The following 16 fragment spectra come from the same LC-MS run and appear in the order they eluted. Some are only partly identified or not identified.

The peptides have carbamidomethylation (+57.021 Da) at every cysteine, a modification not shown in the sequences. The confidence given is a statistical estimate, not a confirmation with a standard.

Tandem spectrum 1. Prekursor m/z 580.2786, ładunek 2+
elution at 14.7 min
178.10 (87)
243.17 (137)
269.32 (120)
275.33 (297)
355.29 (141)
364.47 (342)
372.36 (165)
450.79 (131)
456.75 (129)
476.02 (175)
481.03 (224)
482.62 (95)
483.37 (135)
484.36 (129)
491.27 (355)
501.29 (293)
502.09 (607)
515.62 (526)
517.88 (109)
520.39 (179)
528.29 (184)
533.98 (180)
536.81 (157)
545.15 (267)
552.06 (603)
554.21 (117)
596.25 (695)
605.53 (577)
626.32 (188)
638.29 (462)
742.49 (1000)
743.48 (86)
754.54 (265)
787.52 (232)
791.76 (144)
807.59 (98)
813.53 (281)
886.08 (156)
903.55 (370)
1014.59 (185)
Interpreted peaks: y2 (275.33); y5 (605.53); y6 (742.49); y7 (813.53); y8^2+ (450.79); y9^2+ (501.29); y10^2+ (545.15); b7 (626.32); b8 (754.54); y6 M+1 (743.48)
First choice: ASTSAHAQMQK (0.99)
Theoretical neutral mass: 1158.5452 Da
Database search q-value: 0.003
Protein's organism: Drosophila melanogaster
Neutral mass: 1158.543 Da

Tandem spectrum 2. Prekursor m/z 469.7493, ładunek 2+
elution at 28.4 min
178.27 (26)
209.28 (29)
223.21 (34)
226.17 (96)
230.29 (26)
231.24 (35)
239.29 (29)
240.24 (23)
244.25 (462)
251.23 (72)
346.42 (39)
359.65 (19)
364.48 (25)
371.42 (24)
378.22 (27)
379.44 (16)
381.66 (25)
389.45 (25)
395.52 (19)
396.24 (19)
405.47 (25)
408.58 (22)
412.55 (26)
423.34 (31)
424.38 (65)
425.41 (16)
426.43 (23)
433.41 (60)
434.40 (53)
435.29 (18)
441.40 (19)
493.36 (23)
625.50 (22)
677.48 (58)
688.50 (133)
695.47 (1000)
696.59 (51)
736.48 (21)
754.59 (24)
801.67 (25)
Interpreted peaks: y2 (244.25); y6 (688.50); y7 (801.67); b2 (251.23); b3 (364.48); b4 (493.36); b6 (695.47); y2-18 (226.17); b3-18 (346.42); b6-18 (677.48); a2 (223.21); b6 M+1 (696.59)
First choice: HILESDPK (0.99)
Theoretical neutral mass: 937.4869 Da
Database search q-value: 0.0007
Protein's organism: Drosophila melanogaster
Neutral mass: 937.484 Da

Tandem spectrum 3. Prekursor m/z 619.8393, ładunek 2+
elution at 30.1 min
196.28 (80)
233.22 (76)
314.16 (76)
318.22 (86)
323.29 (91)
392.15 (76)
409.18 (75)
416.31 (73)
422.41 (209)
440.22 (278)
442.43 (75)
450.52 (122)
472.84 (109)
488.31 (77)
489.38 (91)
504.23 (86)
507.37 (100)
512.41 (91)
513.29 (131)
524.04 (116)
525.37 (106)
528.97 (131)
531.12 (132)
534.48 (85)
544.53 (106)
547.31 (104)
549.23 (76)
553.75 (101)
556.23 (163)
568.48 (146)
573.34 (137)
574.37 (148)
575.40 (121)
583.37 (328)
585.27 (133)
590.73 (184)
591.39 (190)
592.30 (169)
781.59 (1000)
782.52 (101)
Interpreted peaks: y5 (556.23); y7 (781.59); y3-17 (314.16); b5-18 (440.22); y7 M+1 (782.52)
First choice: AVTSVPQPQPSK (0.60) / other (0.40)
Neutral mass: 1237.664 Da

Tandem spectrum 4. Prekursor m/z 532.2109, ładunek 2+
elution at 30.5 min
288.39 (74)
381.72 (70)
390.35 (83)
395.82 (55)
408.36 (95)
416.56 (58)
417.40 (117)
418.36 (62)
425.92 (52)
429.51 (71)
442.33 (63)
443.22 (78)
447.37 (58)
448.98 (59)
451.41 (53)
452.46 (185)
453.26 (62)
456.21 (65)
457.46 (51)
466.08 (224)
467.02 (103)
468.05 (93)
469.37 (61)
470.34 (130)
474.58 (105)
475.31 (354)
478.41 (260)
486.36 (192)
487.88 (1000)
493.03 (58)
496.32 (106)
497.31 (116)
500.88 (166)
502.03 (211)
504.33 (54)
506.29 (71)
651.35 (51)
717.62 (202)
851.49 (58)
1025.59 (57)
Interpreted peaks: none
First choice: no confident match
Neutral mass: 1062.407 Da

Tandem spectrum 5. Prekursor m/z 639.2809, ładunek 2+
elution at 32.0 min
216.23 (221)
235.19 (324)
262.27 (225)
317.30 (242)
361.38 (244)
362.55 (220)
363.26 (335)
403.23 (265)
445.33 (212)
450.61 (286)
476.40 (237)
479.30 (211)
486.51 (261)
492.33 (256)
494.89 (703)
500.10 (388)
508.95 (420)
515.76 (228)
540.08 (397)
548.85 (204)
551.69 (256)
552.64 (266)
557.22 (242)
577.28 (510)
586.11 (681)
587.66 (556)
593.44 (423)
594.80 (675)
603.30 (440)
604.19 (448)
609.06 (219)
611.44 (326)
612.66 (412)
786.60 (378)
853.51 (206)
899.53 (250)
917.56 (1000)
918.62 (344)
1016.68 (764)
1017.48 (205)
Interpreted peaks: y3 (262.27); y4 (361.38); y5 (492.33); y6 (593.44); b7 (786.60); b8 (917.56); b9 (1016.68); b9^2+ (508.95); y11-18^2+ (548.85); b3-17 (403.23); b8-18 (899.53); b8 M+1 (918.62); b9 M+1 (1017.48)
First choice: YQQHGATMVGDA (0.99)
Theoretical neutral mass: 1276.5506 Da
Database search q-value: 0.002
Protein's organism: Drosophila melanogaster
Neutral mass: 1276.547 Da

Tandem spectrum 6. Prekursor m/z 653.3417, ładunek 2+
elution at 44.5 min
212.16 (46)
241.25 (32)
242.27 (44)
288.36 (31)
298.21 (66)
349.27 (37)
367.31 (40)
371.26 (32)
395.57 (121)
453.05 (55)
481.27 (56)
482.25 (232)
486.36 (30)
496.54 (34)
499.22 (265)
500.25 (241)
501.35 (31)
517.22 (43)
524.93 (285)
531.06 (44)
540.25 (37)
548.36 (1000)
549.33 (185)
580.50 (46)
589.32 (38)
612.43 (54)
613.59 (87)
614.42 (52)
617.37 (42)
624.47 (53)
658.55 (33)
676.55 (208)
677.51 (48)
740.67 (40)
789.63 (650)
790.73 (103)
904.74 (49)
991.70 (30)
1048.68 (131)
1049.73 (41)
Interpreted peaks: y2 (288.36); y4 (548.36); y5 (676.55); y6 (789.63); y6^2+ (395.57); y7 (904.74); y7^2+ (453.05); y8 (991.70); y8^2+ (496.54); y9 (1048.68); y9^2+ (524.93); y10^2+ (589.32); b5 (517.22); y5-18 (658.55); b2-17 (241.25); b3-17 (298.21); b5-18 (499.22); b6-18 (612.43); y4 M+1 (549.33); y5 M+1 (677.51); y6 M+1 (790.73); y9 M+1 (1049.73)
First choice: QEGSDLKPYLR (0.99)
Theoretical neutral mass: 1304.6725 Da
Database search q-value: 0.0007
Protein's organism: Drosophila melanogaster
Neutral mass: 1304.669 Da

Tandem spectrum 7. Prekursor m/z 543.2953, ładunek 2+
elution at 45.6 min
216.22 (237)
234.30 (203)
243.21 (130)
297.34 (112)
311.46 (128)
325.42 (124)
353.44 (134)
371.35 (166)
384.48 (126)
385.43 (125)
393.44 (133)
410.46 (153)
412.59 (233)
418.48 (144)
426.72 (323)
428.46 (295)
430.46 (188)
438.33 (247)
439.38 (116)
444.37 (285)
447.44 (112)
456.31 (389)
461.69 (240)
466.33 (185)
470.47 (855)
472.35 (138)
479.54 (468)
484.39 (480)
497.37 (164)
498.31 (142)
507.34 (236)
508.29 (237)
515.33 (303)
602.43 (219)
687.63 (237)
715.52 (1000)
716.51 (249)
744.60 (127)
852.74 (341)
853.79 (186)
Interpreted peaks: y2 (234.30); y3 (371.35); y4 (484.39); b4 (515.33); b5 (602.43); b6 (715.52); b7 (852.74); b8^2+ (470.47); y2-18 (216.22); b4-18 (497.37); b6 M+1 (716.51); b7 M+1 (853.79)
First choice: RFNPSIHSK (0.75) / other (0.25)
Neutral mass: 1084.576 Da

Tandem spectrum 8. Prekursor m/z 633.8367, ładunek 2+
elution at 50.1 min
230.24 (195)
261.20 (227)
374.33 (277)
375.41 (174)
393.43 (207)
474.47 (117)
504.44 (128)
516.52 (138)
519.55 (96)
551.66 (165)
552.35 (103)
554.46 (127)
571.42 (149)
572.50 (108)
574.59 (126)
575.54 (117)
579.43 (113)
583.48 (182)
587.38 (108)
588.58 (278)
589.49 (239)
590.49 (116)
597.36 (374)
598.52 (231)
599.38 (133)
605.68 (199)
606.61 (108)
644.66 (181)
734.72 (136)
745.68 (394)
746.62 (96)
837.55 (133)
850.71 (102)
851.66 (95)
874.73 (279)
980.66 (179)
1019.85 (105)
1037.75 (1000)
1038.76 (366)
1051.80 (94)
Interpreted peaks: y5 (644.66); y6 (745.68); y7 (874.73); y8 (1037.75); y8^2+ (519.55); y9^2+ (583.48); b2 (230.24); b3 (393.43); b4-18 (504.44); y6 M+1 (746.62); y8 M+1 (1038.76)
First choice: TKYETELNLR (0.80) / other (0.20)
Neutral mass: 1265.659 Da

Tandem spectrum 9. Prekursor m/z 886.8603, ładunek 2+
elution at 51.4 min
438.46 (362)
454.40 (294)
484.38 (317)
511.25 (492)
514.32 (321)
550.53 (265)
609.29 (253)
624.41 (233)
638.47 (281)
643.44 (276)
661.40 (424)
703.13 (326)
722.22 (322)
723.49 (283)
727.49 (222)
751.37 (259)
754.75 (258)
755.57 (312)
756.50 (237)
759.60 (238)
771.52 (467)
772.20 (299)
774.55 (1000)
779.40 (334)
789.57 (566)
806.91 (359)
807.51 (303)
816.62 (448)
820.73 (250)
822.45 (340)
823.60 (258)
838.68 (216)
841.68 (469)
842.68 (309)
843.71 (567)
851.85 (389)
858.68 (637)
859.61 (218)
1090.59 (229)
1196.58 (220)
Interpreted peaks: none
First choice: unassigned
Neutral mass: 1771.706 Da

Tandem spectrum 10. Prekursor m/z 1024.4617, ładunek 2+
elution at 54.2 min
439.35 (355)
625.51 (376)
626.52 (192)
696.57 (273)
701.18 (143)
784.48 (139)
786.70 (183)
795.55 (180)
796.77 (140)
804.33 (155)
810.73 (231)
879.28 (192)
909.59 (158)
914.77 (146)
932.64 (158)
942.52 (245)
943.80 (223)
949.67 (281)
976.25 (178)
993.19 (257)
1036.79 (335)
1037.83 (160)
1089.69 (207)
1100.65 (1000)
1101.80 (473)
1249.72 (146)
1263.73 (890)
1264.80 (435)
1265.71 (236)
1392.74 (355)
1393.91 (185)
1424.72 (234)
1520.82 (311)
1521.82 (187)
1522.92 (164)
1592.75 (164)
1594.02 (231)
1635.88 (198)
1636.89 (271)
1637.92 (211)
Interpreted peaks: y3 (439.35); y5 (625.51); y6 (696.57); y7 (795.55); y8 (942.52); y10 (1100.65); y11 (1263.73); y12 (1392.74); y13 (1520.82); y14 (1635.88); b15-17 (1592.75); y5 M+1 (626.52); y10 M+1 (1101.80); y11 M+1 (1264.80); y12 M+1 (1393.91); y13 M+1 (1521.82)
First choice: ANNLDQEYSAM[Oxidation]VASVYEK (0.99)
Theoretical neutral mass: 2046.9204 Da
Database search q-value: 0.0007
Protein's organism: Drosophila melanogaster
Neutral mass: 2046.909 Da

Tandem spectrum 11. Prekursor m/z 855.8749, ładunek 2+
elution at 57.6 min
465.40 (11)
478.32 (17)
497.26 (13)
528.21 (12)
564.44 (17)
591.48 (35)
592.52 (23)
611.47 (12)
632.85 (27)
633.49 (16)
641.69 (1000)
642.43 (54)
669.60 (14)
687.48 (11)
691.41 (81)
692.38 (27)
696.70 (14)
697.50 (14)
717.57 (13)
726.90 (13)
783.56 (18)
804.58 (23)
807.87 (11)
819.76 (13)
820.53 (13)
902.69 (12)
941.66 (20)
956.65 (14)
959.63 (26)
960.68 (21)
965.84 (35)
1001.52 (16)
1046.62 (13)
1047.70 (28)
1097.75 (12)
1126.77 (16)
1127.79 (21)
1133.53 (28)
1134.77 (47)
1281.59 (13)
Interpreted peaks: none
First choice: no confident match
Neutral mass: 1709.735 Da

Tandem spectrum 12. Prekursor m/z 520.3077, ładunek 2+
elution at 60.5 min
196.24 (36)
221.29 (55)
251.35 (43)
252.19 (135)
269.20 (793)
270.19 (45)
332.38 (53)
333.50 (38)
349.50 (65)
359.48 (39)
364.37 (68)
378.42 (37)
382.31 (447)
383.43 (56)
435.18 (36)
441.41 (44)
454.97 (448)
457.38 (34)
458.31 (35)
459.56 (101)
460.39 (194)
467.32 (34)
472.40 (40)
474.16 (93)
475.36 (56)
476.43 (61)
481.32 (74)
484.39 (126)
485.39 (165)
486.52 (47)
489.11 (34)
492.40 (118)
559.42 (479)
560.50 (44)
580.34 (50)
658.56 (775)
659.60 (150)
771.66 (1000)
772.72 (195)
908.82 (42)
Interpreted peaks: y4 (460.39); y5 (559.42); y6 (658.56); y7 (771.66); y8^2+ (454.97); b2 (269.20); b3 (382.31); b4 (481.32); b5 (580.34); b2-17 (252.19); b3-18 (364.37); b3 M+1 (383.43); y5 M+1 (560.50); y6 M+1 (659.60); y7 M+1 (772.72)
First choice: MHLVVTAIR (0.99)
Theoretical neutral mass: 1038.6008 Da
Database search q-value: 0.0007
Protein's organism: Drosophila melanogaster
Neutral mass: 1038.601 Da

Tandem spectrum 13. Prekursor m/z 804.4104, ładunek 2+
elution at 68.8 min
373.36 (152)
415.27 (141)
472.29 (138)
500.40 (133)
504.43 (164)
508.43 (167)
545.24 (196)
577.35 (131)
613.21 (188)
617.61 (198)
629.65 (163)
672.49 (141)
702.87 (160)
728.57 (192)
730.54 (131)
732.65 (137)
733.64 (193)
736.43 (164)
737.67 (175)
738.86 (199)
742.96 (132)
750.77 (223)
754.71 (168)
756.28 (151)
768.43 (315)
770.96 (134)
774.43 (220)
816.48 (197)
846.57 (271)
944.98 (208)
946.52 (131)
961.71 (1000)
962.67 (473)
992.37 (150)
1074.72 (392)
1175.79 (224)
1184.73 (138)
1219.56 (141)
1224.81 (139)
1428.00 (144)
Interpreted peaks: none
First choice: none found
Neutral mass: 1606.806 Da

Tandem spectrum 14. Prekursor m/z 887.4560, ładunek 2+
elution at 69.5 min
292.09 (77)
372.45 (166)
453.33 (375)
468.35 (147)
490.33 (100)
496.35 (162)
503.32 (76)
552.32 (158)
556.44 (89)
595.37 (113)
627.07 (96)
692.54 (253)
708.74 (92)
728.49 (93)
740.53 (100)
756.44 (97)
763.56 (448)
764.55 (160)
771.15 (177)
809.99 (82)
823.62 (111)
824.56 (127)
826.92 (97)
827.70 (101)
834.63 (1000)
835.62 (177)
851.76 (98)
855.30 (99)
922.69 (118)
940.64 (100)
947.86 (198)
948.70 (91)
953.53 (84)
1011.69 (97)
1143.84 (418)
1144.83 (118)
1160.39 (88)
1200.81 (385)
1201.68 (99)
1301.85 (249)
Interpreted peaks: y3 (372.45); y6 (763.56); y7 (834.63); y10 (1143.84); y11 (1200.81); y12 (1301.85); b7 (728.49); b9 (940.64); b10 (1011.69); b5-18 (556.44); b9-18 (922.69); y6 M+1 (764.55); y7 M+1 (835.62); y10 M+1 (1144.83); y11 M+1 (1201.68)
First choice: EDEVTGPVIAPFFPQK (0.99)
Theoretical neutral mass: 1772.8985 Da
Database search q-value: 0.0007
Protein's organism: Drosophila melanogaster
Neutral mass: 1772.897 Da

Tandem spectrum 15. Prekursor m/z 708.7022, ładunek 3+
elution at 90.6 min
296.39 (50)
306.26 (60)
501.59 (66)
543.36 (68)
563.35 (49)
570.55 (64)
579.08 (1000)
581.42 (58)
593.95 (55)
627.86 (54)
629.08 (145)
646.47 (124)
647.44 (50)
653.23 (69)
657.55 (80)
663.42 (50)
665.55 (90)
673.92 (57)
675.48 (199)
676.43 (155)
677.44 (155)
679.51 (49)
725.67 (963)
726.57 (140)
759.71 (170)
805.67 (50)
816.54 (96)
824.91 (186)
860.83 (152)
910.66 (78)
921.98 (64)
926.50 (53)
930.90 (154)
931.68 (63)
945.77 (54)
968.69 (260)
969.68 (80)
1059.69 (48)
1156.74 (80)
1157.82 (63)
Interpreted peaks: y2 (306.26); y5 (646.47); y6 (759.71); y7 (945.77); y8 (1059.69); y9 (1156.74); y9^2+ (579.08); y12^2+ (725.67); y14^2+ (824.91); y16^2+ (930.90); b6 (675.48); b9 (968.69); b15^2+ (860.83); b11-18^2+ (581.42); b9 M+1 (969.68); y9 M+1 (1157.82)
First choice: YTPDPTPPVPNWLQLVMR (0.99)
Theoretical neutral mass: 2123.0874 Da
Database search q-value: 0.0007
Protein's organism: Drosophila melanogaster
Neutral mass: 2123.085 Da

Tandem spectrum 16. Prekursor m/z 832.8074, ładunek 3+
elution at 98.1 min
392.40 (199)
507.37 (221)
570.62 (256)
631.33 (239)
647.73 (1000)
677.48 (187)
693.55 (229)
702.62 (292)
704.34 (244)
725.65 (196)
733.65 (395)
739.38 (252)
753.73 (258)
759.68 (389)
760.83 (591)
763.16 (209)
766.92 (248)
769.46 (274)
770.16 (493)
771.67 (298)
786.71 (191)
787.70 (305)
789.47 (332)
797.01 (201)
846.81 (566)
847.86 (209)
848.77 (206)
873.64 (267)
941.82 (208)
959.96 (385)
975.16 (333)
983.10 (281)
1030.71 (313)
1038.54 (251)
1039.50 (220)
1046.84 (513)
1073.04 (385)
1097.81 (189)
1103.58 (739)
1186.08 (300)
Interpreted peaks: y4 (392.40); y5 (507.37); y7 (733.65); y8 (846.81); y9 (959.96); y10 (1073.04); y11 (1186.08); y19^2+ (1046.84); y20^2+ (1103.58); b11-18^2+ (647.73); b12-18^2+ (704.34); b13-18^2+ or y14-18^2+ (760.83); b8-18 or y9-18 (941.82); y8 M+1 (847.86)
First choice: QYLQDLVVTNHILLLILDSSAK (0.90)
Theoretical neutral mass: 2495.3999 Da
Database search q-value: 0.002
Protein's organism: Drosophila melanogaster
Neutral mass: 2495.400 Da

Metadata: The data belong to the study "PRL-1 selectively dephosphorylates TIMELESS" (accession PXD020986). The sample material stems from Drosophila melanogaster. Recorded for this sample: strain: S2; material: cells, immunoprecipitated gel band. Enzymatic digestion was performed using trypsin. Note that the data were acquired on LTQ Orbitrap Elite with CID fragmentation. Fragment m/z values are accurate only to about 0.5.